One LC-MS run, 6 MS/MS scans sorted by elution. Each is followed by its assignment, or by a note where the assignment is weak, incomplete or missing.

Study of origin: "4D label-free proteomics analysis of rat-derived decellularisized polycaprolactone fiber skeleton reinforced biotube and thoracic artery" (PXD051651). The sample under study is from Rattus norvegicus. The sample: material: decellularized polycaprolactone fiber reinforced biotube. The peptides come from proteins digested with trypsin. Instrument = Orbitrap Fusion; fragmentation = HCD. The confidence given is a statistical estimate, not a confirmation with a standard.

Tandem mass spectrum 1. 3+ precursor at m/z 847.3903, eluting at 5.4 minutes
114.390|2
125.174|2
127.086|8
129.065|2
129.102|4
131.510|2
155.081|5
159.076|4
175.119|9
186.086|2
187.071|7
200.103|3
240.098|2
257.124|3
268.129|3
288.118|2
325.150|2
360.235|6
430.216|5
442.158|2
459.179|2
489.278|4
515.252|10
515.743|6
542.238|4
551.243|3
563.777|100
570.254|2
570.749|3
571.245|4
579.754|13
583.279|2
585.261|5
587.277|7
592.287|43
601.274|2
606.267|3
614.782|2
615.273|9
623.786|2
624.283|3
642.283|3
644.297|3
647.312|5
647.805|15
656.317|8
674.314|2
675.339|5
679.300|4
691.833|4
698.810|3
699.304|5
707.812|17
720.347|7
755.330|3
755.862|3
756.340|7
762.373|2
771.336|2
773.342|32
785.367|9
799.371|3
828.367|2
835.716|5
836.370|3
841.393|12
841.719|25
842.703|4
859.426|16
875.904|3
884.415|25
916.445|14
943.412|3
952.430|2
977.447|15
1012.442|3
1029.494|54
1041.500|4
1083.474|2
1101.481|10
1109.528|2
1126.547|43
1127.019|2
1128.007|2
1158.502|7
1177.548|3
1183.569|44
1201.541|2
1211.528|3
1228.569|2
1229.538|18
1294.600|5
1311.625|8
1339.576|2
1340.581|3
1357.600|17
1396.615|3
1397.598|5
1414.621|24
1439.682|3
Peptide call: GETGNKGEP[Oxidation]GSAGAQGPP[Oxidation]GPSGEEGKR (confidence 75%)
Matched peaks: y(1) +R at 175.119, y(3) +GK at 360.235, y(4) +E at 489.278, y(6) +GE at 675.339, y(7) +S at 762.373, y(8) +P at 859.426, y(8)²⁺ at 430.216, y(9) +G at 916.445, y(10) +P[Oxidation] at 1029.494, y(10)²⁺ at 515.252, y(11) +P at 1126.547, y(11)²⁺ at 563.777, y(12) +G at 1183.569, y(12)²⁺ at 592.287, y(13) +Q at 1311.625, y(13)²⁺ at 656.317, y(14)²⁺ +A at 691.833, y(15) +G at 1439.682, y(15)²⁺ at 720.347, y(16)²⁺ +A at 755.862, y(19)²⁺ +P[Oxidation]GS at 884.415, y(21)²⁺ +GE at 977.447, y(22)²⁺ +K at 1041.500, y(24)²⁺ +GN at 1127.019, y(25)²⁺ +T at 1177.548, y(25)³⁺ at 785.367, b(2) +GE at 187.071, b(3) +T at 288.118, b(5) +GN at 459.179, b(6) +K at 587.277, b(7) +G at 644.297, b(8) +E at 773.342, b(10) +P[Oxidation]G at 943.412, b(12) +SA at 1101.481, b(12)²⁺ at 551.243, b(13) +G at 1158.502, b(13)²⁺ at 579.754, b(14) +A at 1229.538, b(14)²⁺ at 615.273, b(15) +Q at 1357.600, b(15)²⁺ at 679.300, b(16) +G at 1414.621, b(16)²⁺ at 707.812, b(17)²⁺ +P at 756.340, y(11)-NH3 at 1109.528, y(12)-H2O²⁺ at 583.279, y(13)-NH3 at 1294.600, y(13)-H2O²⁺ at 647.312, y(13)-NH3²⁺ at 647.805, y(19)-NH3²⁺ at 875.904, b(5)-NH3 at 442.158, b(6)-NH3 at 570.254, b(8)-H2O at 755.330, b(12)-H2O at 1083.474, b(12)-H2O²⁺ at 542.238, b(13)-H2O²⁺ at 570.749, b(13)-NH3²⁺ at 571.245, b(14)-H2O at 1211.528, b(14)-H2O²⁺ at 606.267, b(15)-H2O at 1339.576, b(15)-NH3 at 1340.581, b(16)-H2O at 1396.615, b(16)-NH3 at 1397.598, b(16)-H2O²⁺ at 698.810, b(16)-NH3²⁺ at 699.304, a(2) at 159.076, a(14) at 1201.541, precursor-H2O³⁺ at 841.393, precursor-NH3³⁺ at 841.719, int GP-CO at 127.086, int AG at 129.065, int GP at 155.081, int QG at 186.086, int AQ at 200.103, int GAQ at 257.124, int GPP[Oxidation] at 268.129, int GPP[Oxidation]G at 325.150

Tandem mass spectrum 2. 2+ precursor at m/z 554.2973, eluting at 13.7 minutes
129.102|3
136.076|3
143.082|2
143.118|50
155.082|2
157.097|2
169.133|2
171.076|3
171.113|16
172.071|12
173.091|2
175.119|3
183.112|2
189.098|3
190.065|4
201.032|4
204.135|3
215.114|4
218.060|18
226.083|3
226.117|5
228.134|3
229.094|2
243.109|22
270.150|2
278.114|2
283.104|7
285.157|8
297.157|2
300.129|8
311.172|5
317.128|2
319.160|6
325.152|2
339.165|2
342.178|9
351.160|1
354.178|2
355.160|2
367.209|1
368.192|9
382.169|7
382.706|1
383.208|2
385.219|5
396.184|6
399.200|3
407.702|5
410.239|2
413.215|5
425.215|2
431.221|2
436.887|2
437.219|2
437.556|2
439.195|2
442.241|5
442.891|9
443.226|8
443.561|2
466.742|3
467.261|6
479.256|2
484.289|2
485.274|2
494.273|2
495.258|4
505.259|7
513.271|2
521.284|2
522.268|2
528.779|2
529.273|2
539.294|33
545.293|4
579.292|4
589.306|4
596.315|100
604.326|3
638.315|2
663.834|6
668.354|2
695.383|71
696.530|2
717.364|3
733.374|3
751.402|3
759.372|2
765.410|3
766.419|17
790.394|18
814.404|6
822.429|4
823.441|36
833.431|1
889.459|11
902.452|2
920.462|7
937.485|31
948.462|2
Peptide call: GINGAVGPP[Oxidation]GPR (confidence 65%)
Matched peaks: y(1) +R at 175.119, y(4) +P[Oxidation]GP at 442.241, y(5) +P at 539.294, y(6) +G at 596.315, y(7) +V at 695.383, y(8) +A at 766.419, y(9) +G at 823.441, y(10) +N at 937.485, b(2) +GI at 171.113, b(3) +N at 285.157, b(4) +G at 342.178, b(5) +A at 413.215, y(4)-NH3 at 425.215, y(5)-NH3 at 522.268, y(6)-NH3 at 579.292, y(10)-NH3 at 920.462, b(4)-NH3 at 325.152, b(5)-NH3 at 396.184, b(6)-H2O at 494.273, b(6)-NH3 at 495.258, a(2) at 143.118, a(5) at 385.219, precursor-H2O²⁺ at 545.293, int VG-CO at 129.102, int P[Oxidation]G-CO at 143.082, int GP at 155.082, int VG at 157.097, int P[Oxidation]G at 171.076, int NG at 172.071, int IN at 228.134, int NGA at 243.109

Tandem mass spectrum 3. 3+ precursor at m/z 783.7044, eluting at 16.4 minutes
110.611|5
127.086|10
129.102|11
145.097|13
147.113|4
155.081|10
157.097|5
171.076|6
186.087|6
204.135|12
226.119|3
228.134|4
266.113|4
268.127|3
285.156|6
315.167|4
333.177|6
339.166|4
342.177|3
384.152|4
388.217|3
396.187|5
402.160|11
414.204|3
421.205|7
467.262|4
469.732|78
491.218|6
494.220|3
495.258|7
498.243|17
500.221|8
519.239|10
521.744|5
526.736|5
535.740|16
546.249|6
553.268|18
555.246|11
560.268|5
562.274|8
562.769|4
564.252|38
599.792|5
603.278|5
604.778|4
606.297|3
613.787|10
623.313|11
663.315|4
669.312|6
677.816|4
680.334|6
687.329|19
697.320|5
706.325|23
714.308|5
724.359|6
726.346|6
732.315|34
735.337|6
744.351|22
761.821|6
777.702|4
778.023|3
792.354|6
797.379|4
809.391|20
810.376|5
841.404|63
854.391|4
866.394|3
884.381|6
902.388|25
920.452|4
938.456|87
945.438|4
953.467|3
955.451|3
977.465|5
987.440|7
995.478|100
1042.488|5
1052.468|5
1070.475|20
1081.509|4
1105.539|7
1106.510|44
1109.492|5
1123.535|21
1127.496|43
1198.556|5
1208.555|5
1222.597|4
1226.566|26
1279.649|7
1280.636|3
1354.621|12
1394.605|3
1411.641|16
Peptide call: unknown

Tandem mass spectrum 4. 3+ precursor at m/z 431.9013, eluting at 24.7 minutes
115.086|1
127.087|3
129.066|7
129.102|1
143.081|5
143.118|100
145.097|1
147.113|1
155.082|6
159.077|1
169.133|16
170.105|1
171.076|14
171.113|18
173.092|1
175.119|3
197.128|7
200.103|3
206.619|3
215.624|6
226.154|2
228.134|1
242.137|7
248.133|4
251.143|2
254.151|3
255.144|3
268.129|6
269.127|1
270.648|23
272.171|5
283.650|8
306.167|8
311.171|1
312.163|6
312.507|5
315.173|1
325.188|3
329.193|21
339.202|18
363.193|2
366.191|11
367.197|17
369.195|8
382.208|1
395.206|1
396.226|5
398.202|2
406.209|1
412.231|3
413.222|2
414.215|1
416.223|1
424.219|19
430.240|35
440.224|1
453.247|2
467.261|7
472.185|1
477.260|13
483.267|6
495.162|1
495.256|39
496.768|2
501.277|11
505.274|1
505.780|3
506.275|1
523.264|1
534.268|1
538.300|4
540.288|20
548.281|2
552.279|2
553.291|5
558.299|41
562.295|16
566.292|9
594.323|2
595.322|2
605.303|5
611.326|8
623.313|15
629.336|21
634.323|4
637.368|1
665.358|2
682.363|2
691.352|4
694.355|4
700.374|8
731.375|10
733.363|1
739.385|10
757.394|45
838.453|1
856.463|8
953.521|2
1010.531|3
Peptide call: GIP[Oxidation]GPVGAAGATGPR (confidence 90%)
Chemical formula: C55H92N18O18; Source protein: Collagen alpha-2(I) chain (Col1a2, P02466); Location: 334-348
Matched peaks: y(1) +R at 175.119, y(2) +P at 272.171, y(3) +G at 329.193, y(4) +T at 430.240, y(4)²⁺ at 215.624, y(5) +A at 501.277, y(5)²⁺ at 251.143, y(6) +G at 558.299, y(7) +A at 629.336, y(7)²⁺ at 315.173, y(8) +A at 700.374, y(9) +G at 757.394, y(10) +V at 856.463, y(11) +P at 953.521, y(11)²⁺ at 477.260, y(12) +G at 1010.531, y(13)²⁺ +P[Oxidation] at 562.295, b(2) +GI at 171.113, b(7) at 594.323, b(8) +A at 665.358, y(2)-NH3 at 255.144, y(3)-NH3 at 312.163, y(4)-H2O at 412.231, y(4)-H2O²⁺ at 206.619, y(5)-H2O at 483.267, y(5)-H2O²⁺ at 242.137, y(6)-H2O at 540.288, y(6)-H2O²⁺ at 270.648, y(7)-H2O at 611.326, y(7)-H2O²⁺ at 306.167, y(8)-H2O at 682.363, y(9)-H2O at 739.385, y(10)-H2O at 838.453, y(12)-H2O²⁺ at 496.768, y(13)-H2O²⁺ at 553.291, a(2) at 143.118, a(8) at 637.368, int AA-CO at 115.086, int GP-CO at 127.087, int GA at 129.066, int AA at 143.081, int AT-CO at 145.097, int GP at 155.082, int TG at 159.077, int PV-CO at 169.133, int P[Oxidation]G at 171.076, int AT at 173.092, int PV at 197.128, int GAA at 200.103, int VGA at 228.134, int GPV at 254.151, int P[Oxidation]GP at 268.129, int GPVG at 311.171, int PVGA at 325.188, int P[Oxidation]GPV at 367.197, int PVGAA at 396.226, int P[Oxidation]GPVG at 424.219, int PVGAAG at 453.247, int P[Oxidation]GPVGA at 495.256

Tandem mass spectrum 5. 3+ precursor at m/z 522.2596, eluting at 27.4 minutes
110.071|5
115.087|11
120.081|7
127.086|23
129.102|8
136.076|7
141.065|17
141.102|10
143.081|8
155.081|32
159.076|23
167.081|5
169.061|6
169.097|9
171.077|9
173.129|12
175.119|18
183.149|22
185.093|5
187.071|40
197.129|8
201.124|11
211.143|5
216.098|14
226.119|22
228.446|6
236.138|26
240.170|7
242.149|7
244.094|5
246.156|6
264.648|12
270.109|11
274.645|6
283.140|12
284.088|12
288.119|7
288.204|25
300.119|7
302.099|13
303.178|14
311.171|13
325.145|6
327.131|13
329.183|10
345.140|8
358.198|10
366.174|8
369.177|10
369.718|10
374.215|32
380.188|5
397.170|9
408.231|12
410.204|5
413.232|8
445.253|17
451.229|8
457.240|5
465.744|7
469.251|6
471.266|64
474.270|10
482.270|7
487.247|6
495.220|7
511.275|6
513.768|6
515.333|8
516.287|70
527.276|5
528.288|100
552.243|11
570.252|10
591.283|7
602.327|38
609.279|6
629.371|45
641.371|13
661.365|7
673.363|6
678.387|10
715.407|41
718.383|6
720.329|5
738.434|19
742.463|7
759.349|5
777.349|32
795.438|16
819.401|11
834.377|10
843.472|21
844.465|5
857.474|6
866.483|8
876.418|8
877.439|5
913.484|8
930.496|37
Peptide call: GETGP[Oxidation]AGP[Oxidation]AGPIGPAGAR (confidence 40%)
Matched peaks: y(1) +R at 175.119, y(2) +A at 246.156, y(3) +G at 303.178, y(4) +A at 374.215, y(5) +P at 471.266, y(5)²⁺ at 236.138, y(6) +G at 528.288, y(6)²⁺ at 264.648, y(7) +I at 641.371, y(8)²⁺ +P at 369.718, y(10) +AG at 866.483, b(2) +GE at 187.071, b(3) +T at 288.119, b(4) +G at 345.140, b(2)-H2O at 169.061, b(3)-H2O at 270.109, b(4)-H2O at 327.131, a(2) at 159.076, int AGP at 226.119, int GPAG at 283.140

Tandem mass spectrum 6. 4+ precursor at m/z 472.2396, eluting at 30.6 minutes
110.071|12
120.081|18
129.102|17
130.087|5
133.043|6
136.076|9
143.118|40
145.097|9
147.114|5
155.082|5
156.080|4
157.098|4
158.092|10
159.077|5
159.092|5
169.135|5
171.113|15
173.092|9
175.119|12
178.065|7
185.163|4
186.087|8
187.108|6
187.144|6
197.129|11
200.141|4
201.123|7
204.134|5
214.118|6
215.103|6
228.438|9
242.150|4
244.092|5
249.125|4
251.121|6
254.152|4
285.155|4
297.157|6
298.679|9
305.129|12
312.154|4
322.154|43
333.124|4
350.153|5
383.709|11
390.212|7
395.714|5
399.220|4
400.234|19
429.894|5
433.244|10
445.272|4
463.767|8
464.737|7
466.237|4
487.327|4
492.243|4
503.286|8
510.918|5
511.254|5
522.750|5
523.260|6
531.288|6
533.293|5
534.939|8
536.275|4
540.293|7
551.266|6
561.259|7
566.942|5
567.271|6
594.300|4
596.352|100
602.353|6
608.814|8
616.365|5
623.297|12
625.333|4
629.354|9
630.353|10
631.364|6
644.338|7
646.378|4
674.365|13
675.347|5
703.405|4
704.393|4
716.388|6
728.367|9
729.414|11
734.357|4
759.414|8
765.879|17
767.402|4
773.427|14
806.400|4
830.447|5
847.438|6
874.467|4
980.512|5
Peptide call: AVNAGGEAHVDVHGIHFR (confidence 99%)
Chemical formula: C82H124N28O24; Source protein: Malectin (Mlec, Q5FVQ4); Location: 50-67; Termini: one end was not made by the enzyme
Matched peaks: y(1) +R at 175.119, y(5) at 629.354, y(6)²⁺ +H at 383.709, y(7)²⁺ +V at 433.244, y(8) +D at 980.512, y(9)²⁺ +V at 540.293, y(10)²⁺ +H at 608.814, y(11)²⁺ +A at 644.338, y(11)³⁺ at 429.894, y(14)²⁺ +GGE at 765.879, y(14)³⁺ at 510.918, b(2) +AV at 171.113, b(3) +N at 285.155, y(1)-NH3 at 158.092, y(9)-H2O²⁺ at 531.288, y(13)-H2O²⁺ at 728.367, a(2) at 143.118, int AGG at 186.087, int GGE at 244.092, immonium H at 110.071, immonium F at 120.081, y(14)³⁺ 13C at 511.254